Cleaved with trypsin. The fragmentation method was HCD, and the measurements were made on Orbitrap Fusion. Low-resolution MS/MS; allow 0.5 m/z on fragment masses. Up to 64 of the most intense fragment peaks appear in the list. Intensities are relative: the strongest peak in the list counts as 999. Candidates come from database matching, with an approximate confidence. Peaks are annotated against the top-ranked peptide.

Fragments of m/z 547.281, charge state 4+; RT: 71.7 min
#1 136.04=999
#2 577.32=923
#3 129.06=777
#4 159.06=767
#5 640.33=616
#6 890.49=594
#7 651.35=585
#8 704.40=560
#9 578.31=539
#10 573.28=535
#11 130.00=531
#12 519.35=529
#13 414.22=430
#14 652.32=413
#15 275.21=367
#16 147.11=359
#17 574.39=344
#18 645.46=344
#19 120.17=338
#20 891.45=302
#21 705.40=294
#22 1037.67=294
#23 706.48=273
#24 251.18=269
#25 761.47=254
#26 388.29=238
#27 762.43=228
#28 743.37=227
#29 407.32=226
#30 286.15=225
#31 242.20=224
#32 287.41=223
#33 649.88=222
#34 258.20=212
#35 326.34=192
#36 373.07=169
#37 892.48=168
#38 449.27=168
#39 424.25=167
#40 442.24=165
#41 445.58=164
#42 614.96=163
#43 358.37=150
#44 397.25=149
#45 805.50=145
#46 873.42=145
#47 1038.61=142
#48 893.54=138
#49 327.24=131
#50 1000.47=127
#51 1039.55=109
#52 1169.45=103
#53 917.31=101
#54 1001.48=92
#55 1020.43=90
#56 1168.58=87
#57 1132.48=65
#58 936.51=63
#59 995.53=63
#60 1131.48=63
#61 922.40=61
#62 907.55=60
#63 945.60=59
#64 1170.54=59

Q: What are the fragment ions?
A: 120.17 [imm F] | 129.06 [y1-H2O] | 136.04 [imm Y] | 147.11 [y1] | 159.06 [imm W] | 258.20 [y2-NH3] | 275.21 [y2] | 388.29 [y3] | 397.25 [b3-NH3] | 414.22 [b3] | 519.35 [y4] | 577.32 [b4] | 704.40 [y6] | 705.40 [y6 M+1] | 743.37 [b6-H2O] | 761.47 [b6] | 805.50 [y13^2+] | 873.42 [b7-NH3 or y7-NH3] | 890.49 [y7 or b7] | 936.51 [y15^2+] | 1000.47 [b8-H2O] | 1001.48 [b8-H2O M+1] | 1020.43 [b16^2+ or y16-H2O^2+] | 1037.67 [y8] | 1038.61 [y8 M+1] | 1131.48 [b9-H2O] | 1132.48 [b9-NH3] | 1168.58 [y9]

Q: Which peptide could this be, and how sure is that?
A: {"KWVYPSEQMFWNAMLKK": "very strong, 99%"}

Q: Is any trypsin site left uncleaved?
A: 2 skipped, after K1 and K16.

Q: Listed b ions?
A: b3, b4 and b6.

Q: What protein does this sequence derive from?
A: Holocytochrome c-type synthase (HCCS, P53701), residues 117 to 133.

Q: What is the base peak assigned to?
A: The peak at m/z 136.04 is assigned to imm Y, which represents the immonium ion of tyrosine.